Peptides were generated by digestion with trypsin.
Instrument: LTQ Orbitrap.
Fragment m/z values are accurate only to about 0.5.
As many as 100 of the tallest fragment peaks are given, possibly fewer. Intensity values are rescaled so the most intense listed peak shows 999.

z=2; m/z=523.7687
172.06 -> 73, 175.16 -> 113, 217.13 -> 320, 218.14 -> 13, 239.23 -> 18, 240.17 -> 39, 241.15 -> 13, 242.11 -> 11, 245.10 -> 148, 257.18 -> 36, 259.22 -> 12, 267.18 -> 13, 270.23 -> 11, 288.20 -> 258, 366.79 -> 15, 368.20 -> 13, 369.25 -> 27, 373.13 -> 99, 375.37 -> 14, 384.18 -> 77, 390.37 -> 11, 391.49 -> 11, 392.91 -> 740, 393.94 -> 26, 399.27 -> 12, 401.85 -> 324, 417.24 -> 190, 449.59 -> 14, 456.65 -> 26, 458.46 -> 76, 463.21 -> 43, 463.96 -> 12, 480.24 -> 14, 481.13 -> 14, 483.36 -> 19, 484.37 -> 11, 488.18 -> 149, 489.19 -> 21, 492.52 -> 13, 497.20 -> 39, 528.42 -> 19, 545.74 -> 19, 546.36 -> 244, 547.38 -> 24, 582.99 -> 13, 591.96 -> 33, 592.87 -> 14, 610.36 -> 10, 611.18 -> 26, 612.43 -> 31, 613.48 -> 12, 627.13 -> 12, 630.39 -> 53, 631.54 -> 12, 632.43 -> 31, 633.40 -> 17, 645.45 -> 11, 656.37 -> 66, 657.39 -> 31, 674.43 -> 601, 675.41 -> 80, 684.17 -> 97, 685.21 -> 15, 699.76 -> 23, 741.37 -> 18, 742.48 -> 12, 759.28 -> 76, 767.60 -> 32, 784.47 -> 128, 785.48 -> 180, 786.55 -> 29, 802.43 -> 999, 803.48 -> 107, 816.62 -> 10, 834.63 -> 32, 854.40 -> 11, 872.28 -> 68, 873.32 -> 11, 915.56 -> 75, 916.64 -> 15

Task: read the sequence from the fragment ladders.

Precursor m/z 523.7687, charge 2+, neutral mass 1045.523 Da.

y fragments, read from the C-terminus, starting with one water and one proton (19.018):
y1 175.16: +156.14 = R
y2 288.20: +113.04 = L/I
y3 417.24: +129.04 = E
y4 546.36: +129.12 = E
y5 674.43: +128.07 = K/Q
y6 802.43: +128.00 = K/Q
y7 915.56: +113.13 = L/I
From the last y ion to the whole peptide (MH+): 130.97 = M

We read the b series from the N-terminus, starting from a proton (1.007):
b2 245.10: +244.09 = perhaps D + E, or F + P, or L/I + M, or M(+15.99) + P (order unknown)
b3 373.13: +128.03 = K/Q
b5 630.39: +257.26 = perhaps A + W, or C(+57.02) + P, or E + K/Q, or R + T (order unknown)
b6 759.28: +128.89 = E
b7 872.28: +113.00 = L/I
The gap from the last b ion to the whole peptide (MH+, less water) is 156.24, which corresponds to R

The spectrum is assigned to MIQQEEIR, calculated mass 1045.523 Da. Telling L from I or K from Q takes more than these masses.

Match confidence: high, 99%
Marked peaks:
y1: 175.16
a2: 217.13
b2: 245.10
y2: 288.20
b3: 373.13
y6-H2O++: 392.91
y6++: 401.85
y3: 417.24
y7++: 458.46
y4: 546.36
y4 isotope: 547.38
b5-H2O: 612.43
b5-H2O isotope: 613.48
b5: 630.39
b5 isotope: 631.54
y5-H2O: 656.37
y5: 674.43
y5 isotope: 675.41
b6: 759.28
y6-H2O: 784.47
y6-NH3: 785.48
y6-NH3 isotope: 786.55
y6: 802.43
y6 isotope: 803.48
b7: 872.28
b7 isotope: 873.32
y7: 915.56
y7 isotope: 916.64